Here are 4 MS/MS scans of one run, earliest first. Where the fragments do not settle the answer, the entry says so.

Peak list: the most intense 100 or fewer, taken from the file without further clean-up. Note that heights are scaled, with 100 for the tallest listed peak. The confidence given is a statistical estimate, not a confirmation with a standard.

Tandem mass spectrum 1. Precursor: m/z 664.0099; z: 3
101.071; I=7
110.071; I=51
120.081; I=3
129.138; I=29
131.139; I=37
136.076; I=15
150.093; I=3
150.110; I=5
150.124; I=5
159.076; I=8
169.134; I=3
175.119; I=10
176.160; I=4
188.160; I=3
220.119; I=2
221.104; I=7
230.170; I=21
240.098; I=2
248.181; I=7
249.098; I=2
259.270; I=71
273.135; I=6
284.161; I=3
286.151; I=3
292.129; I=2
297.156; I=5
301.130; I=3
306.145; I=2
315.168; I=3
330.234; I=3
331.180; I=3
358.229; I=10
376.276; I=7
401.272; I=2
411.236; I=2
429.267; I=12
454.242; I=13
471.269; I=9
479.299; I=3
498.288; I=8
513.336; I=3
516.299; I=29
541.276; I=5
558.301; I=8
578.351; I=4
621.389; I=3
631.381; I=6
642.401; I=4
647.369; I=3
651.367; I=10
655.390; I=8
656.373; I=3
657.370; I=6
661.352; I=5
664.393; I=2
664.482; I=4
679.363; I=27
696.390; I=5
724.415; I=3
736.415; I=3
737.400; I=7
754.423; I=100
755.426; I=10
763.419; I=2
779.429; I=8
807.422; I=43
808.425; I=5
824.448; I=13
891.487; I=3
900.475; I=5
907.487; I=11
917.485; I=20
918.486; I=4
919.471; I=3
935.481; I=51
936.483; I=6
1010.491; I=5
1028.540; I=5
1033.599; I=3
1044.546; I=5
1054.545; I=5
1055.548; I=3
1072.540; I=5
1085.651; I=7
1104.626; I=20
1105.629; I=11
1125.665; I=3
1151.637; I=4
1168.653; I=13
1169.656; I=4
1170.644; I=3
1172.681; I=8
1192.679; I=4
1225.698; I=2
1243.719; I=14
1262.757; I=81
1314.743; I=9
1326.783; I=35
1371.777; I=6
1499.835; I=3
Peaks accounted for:
m/z 101.07: imm. Q
m/z 110.07: imm. H
m/z 129.14: tag reporter
m/z 131.14: tag reporter
m/z 136.08: imm. Y
m/z 159.08: internal AS
m/z 175.12: y1
m/z 230.17: tag ion
m/z 273.14: internal HY-CO
m/z 284.16: internal PVS
m/z 286.15: y2-NH3
m/z 292.13: internal YQ
m/z 297.16: internal PAQ
m/z 301.13: internal HY
m/z 330.23: a1
m/z 358.23: b1
m/z 401.27: a2
m/z 429.27: b2
m/z 454.24: y4-NH3
m/z 471.27: y4
m/z 498.29: b3-H2O
m/z 516.30: b3
m/z 541.28: y5-NH3
m/z 558.30: y5
m/z 651.37: a4
m/z 657.37: y6
m/z 661.35: b4-H2O
m/z 679.36: b4
m/z 736.42: y7-H2O
m/z 737.40: y7-NH3
m/z 754.42: y7
m/z 755.43: y7 M+1
m/z 779.43: a5
m/z 807.42: b5
m/z 808.43: b5 M+1
m/z 907.49: a6
m/z 917.49: y8
m/z 918.49: y8 M+1
m/z 935.48: b6
m/z 936.48: b6 M+1
m/z 1044.55: a7
m/z 1054.55: y9
m/z 1055.55: y9 M+1
m/z 1072.54: b7
Top candidate: [TMT6plex]-QASYQQHYPVSPAQR isolated at M+1
Reliability: almost certain, 99%
Cleavages seen: 12 of 14
Taxon: Bacillus subtilis
Order not shown by the fragments: P12-Q14

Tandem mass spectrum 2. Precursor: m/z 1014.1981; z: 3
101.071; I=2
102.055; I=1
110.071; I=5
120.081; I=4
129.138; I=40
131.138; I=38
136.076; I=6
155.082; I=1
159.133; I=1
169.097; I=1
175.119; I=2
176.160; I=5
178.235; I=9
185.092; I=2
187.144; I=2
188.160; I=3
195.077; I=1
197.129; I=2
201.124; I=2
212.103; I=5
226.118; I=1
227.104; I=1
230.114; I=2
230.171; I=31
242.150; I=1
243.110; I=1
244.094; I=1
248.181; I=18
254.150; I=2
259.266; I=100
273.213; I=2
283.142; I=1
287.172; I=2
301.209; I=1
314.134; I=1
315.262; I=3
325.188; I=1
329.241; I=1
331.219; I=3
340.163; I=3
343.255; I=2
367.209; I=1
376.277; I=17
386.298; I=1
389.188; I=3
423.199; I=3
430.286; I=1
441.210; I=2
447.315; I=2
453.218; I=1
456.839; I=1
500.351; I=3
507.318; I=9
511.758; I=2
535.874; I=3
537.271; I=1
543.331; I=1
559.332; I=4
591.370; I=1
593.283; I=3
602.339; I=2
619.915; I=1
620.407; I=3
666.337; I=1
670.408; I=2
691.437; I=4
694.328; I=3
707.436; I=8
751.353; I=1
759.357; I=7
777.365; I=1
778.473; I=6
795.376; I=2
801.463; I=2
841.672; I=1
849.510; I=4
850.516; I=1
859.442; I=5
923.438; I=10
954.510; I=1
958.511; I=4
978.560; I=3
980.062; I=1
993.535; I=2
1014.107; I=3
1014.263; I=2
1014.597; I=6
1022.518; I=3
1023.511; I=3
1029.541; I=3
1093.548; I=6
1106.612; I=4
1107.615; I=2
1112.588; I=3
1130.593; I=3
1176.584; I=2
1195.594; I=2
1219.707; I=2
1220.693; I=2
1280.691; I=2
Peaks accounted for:
m/z 101.07: imm. Q
m/z 102.06: imm. E
m/z 129.14: tag reporter
m/z 131.14: tag reporter
m/z 212.10: internal AAS-H2O
m/z 230.11: internal AAS
m/z 230.17: tag ion
m/z 340.16: internal PNQ
m/z 376.28: y1
m/z 441.21: internal PNQT
m/z 507.32: y2
m/z 593.28: b3
m/z 620.41: y3
m/z 666.34: a4
m/z 694.33: b4
m/z 707.44: y4
m/z 777.37: b5-H2O
m/z 778.47: y5
m/z 795.38: b5
m/z 849.51: y6
m/z 850.52: y6 M+1
m/z 859.44: b6-CH4SO
m/z 923.44: b6
m/z 958.51: b7-CH4SO
m/z 978.56: y7
m/z 1029.54: b8-CH4SO
m/z 1093.55: b8
m/z 1106.61: y8
m/z 1107.62: y8 M+1
m/z 1130.59: b9-CH4SO
m/z 1176.58: b9-H2O
m/z 1219.71: y9
Top candidate: [TMT6plex]-DTM[Oxidation]TTQVATVSPNQTIQEAASLMK[TMT6plex] isolated at M+1
Reliability: highly likely, 95%
Cleavages seen: 14 of 23
Taxon: Bacillus subtilis
Order not shown by the fragments: D1-M3, V7-A8, T9-T15

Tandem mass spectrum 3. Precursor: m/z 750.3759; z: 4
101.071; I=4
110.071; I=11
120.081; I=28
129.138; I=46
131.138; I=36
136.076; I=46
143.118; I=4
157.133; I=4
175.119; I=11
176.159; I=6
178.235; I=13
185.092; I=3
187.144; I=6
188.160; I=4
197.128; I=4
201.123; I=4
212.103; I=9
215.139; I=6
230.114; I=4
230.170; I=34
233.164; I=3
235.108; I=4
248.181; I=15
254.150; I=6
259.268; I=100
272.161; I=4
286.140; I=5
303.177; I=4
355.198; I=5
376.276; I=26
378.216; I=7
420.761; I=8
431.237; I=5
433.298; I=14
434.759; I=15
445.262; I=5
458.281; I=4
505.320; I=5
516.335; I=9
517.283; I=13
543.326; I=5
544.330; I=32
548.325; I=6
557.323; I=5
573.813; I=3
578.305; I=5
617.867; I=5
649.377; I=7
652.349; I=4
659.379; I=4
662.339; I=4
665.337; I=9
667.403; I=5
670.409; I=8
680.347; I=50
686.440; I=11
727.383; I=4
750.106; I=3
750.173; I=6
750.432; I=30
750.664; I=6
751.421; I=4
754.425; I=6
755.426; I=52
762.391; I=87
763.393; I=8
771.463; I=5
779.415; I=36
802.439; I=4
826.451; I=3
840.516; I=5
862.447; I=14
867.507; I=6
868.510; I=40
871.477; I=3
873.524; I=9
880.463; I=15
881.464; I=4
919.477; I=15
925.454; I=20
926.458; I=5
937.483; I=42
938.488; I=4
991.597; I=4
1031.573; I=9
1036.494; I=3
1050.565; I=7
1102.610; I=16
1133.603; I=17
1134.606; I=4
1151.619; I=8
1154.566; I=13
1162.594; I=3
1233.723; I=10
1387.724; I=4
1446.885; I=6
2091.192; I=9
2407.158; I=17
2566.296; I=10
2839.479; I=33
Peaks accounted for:
m/z 101.07: imm. Q
m/z 120.08: imm. F
m/z 129.14: tag reporter
m/z 131.14: tag reporter
m/z 136.08: imm. Y
m/z 175.12: y1
m/z 230.17: tag ion
m/z 254.15: internal TGI-H2O
m/z 272.16: internal TGI
m/z 303.18: y3
m/z 431.24: y4
m/z 517.28: b3
m/z 578.31: y5
m/z 652.35: a4
m/z 662.34: b4-H2O
m/z 665.34: y6
m/z 680.35: b4
m/z 751.42: a5
m/z 762.39: y7
m/z 763.39: y7 M+1
m/z 779.42: b5
m/z 862.45: b6-H2O
m/z 880.46: b6
m/z 881.46: b6 M+1
m/z 919.48: b7-H2O
m/z 925.45: y8
m/z 926.46: y8 M+1
m/z 937.48: b7
m/z 938.49: b7 M+1
m/z 1036.49: y9-NH3
m/z 1050.57: b8
m/z 1133.60: b9-H2O
m/z 1134.61: b9-H2O M+1
m/z 1151.62: b9
m/z 1154.57: y10
Top candidate: [TMT6plex]-EASYVTGITLFADGGMTQYPSFQAGR isolated at M+2
Reliability: almost certain, 99%
Cleavages seen: 15 of 25
Taxon: Bacillus subtilis
Order not shown by the fragments: E1-S3, L10-M16, T17-Q18, A24-G25

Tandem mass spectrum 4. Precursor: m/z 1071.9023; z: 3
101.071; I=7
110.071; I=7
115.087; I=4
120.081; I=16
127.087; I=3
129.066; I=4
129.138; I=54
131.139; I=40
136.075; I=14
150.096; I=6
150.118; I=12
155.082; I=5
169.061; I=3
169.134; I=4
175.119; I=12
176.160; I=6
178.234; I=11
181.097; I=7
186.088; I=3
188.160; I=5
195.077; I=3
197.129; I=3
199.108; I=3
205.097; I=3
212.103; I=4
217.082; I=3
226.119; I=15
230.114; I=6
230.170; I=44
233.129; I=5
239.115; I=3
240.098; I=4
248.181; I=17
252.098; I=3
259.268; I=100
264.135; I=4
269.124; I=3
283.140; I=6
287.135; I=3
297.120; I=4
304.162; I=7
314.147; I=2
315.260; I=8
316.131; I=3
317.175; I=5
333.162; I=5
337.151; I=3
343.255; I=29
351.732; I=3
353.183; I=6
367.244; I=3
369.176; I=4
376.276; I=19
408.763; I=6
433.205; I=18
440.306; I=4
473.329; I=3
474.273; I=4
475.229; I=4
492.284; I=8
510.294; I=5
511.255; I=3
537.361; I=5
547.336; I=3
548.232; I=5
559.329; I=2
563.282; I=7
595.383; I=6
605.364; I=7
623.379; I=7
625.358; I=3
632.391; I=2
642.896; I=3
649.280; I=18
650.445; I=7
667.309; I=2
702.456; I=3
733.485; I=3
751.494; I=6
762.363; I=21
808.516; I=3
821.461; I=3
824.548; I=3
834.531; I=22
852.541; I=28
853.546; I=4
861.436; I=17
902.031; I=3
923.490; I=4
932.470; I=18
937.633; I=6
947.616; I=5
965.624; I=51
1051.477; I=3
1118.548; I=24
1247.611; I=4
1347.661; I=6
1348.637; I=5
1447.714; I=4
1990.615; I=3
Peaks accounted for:
m/z 129.14: tag reporter
m/z 131.14: tag reporter
m/z 175.12: y1
m/z 212.10: internal TAG-H2O
m/z 230.11: internal TAG
m/z 230.17: tag ion
m/z 287.14: y2-NH3
m/z 304.16: y2
m/z 315.26: a1
m/z 343.26: b1
m/z 433.21: y3
m/z 440.31: b2
m/z 510.29: internal PPLTT
m/z 537.36: b3
m/z 548.23: y4
m/z 623.38: internal PPLTTI
m/z 649.28: y5
m/z 650.45: b4
m/z 733.49: b5-H2O
m/z 751.49: b5
m/z 762.36: y6
m/z 824.55: a6
m/z 834.53: b6-H2O
m/z 852.54: b6
m/z 853.55: b6 M+1
m/z 861.44: y7
m/z 932.47: y8
m/z 937.63: a7
m/z 947.62: b7-H2O
m/z 965.62: b7
m/z 1118.55: y9
m/z 1348.64: y11
m/z 1447.71: y12
Top candidate: [TMT6plex]-IPPLTTIPTTAGTGSEVTQ[Deamidated]WAVITDEER
Reliability: about even, 50%
Competing matches: [TMT6plex]-IPPLTTIPTTAGTGSEVTQWAVITDEER isolated at M+1 - about even, 40%
Taxon: Bacillus subtilis

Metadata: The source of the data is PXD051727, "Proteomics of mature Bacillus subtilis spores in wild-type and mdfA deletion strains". Sample organism: Bacillus subtilis PY79. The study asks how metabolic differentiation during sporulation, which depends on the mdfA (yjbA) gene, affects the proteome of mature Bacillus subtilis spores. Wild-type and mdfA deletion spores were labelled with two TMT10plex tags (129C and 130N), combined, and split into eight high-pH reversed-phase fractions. Sample details: strain: PY79; material: mature spores; extract: high pH reversed-phase peptide fraction; fraction: 5. enzyme=trypsin. The experiment used Orbitrap Fusion as its mass spectrometer.